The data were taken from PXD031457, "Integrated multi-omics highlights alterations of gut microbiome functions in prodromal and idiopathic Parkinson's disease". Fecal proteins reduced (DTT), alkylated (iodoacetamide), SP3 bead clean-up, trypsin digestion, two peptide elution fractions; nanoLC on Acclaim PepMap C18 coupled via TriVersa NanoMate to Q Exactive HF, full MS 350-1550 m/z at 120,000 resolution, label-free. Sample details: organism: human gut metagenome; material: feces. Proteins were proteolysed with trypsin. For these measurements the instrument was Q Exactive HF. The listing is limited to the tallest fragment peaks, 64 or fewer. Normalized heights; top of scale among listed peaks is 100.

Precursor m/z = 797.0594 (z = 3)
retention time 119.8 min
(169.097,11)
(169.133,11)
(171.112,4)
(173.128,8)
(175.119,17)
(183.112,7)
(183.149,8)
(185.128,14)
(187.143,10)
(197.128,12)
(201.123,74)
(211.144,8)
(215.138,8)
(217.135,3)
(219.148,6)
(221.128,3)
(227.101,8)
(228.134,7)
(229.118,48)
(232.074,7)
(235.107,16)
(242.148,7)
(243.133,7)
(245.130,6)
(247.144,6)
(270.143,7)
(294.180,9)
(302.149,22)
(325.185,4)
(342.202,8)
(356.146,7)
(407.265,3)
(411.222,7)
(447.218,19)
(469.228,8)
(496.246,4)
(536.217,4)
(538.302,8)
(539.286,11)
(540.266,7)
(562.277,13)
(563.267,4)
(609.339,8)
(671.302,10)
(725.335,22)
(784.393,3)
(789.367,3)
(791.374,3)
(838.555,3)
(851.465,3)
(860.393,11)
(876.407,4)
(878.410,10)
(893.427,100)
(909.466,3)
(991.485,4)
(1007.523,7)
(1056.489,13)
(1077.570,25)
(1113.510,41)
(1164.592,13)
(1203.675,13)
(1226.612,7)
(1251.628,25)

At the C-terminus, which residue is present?
Arginine, i.e. R.

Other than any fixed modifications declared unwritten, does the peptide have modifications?
Yes - carbamidomethylation on C4 and carbamidomethylation on C19.

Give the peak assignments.
175.119: y1
562.277: y5
725.335: y6
893.427: y8
447.218: y8^2
1056.489: y9
1113.510: y10
1226.612: y11
185.128: b2
563.267: b5
791.374: b7
878.410: b8
991.485: b9
876.407: y8-17
860.393: b8-18
536.217: C(cam)FLD internal

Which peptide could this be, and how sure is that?
LAAC(cam)FLDSLATLGYPAYGC(cam)GIR
Estimated probability: 99%

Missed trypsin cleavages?
Count: 0.

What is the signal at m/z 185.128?
At m/z 185.128 the ion is b2, which denotes the first 2 residues (LA), charge 1+.

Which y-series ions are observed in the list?
y1, y5, y6, y8, y9, y10 and y11.

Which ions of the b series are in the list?
b2, b5, b7, b8 and b9.